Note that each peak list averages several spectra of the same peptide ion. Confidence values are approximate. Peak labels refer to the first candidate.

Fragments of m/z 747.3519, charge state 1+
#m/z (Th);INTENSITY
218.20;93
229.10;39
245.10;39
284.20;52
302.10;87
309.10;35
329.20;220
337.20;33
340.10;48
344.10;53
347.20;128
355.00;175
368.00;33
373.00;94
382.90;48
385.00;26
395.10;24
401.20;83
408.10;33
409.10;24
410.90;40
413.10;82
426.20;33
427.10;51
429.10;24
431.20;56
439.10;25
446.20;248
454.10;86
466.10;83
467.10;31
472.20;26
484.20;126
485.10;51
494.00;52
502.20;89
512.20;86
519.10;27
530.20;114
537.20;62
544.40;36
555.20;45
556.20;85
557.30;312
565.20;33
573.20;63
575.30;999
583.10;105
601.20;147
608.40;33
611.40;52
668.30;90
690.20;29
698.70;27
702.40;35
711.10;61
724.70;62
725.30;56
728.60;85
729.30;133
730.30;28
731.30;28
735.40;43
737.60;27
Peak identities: 218.20: y2+, 302.10: b3+, 329.20: y3-H2O+, 347.20: y3+, 401.20: b4+, 446.20: y4+, 502.20: a5+, 512.20: b5-H2O+, 530.20: b5+, 557.30: y5-H2O+, 575.30: y5+, 601.20: b6+, 729.30: prec-H2O+
Candidate: GDEVEAK
Confidence in the match: 0.99
Modifications: none; Elemental formula: C30H50N8O14; Monoisotopic mass: 746.3446 Da; Backbone bonds with an ion: 5 of 6; Source protein: Small ribosomal subunit protein bS1 (rpsA, P0AG67); Residues whose order the peaks leave open: G1-D2

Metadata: Taxon: Escherichia coli. Fragmentation mode: CID. Fragments were measured at unit resolution, so match them within 0.5 m/z.